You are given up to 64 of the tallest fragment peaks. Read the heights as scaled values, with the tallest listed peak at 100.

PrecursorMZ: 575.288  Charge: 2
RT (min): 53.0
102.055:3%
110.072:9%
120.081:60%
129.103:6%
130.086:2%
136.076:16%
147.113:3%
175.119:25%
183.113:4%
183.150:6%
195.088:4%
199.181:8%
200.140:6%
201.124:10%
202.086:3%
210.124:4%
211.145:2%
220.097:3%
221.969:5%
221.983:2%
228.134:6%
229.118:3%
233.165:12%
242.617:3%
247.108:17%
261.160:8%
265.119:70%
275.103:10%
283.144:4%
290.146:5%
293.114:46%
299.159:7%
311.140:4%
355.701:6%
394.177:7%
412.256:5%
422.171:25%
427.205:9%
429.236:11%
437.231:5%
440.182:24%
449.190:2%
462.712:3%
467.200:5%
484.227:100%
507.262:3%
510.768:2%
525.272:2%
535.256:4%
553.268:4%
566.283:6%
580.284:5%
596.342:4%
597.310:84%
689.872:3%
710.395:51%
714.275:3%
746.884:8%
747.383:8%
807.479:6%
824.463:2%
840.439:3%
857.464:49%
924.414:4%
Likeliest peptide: EYFLIGHDR - 0.99
Modifications: none
Calculated mass: 1148.5615 Da
Matched intensity: 81%
Cleavages seen: 8 of 8
From protein: Pleckstrin homology domain-containing family S member 1 (PLEKHS1, Q5SXH7)
Position in protein: 106-114
Annotated peaks: {"484.227": "y4", "597.310": "y5", "265.119": "a2", "120.081": "imm(F)", "710.395": "y6", "857.464": "y7", "293.114": "b2", "175.119": "y1", "422.171": "b3-18", "440.182": "b3", "136.076": "imm(Y)", "233.165": "int. FL-28", "429.236": "y7^2", "275.103": "b2-18", "427.205": "y3", "110.072": "imm(H)", "261.160": "int. FL", "299.159": "y5^2", "566.283": "precursor-18^2", "355.701": "y6^2", "290.146": "y2", "467.200": "y4-17", "580.284": "y5-17", "283.144": "int. YF-28", "535.256": "b4-18", "553.268": "b4", "311.140": "int. YF", "195.088": "int. GH", "102.055": "a1", "242.617": "y4^2", "840.439": "y7-17", "525.272": "a4", "510.768": "y8^2"}

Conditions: Source species: Homo sapiens. The sample: material: bladder tissue; method: LC-MS/MS, Q Exactive HF. The peptides result from digestion with trypsin. Ion dissociation was performed by HCD.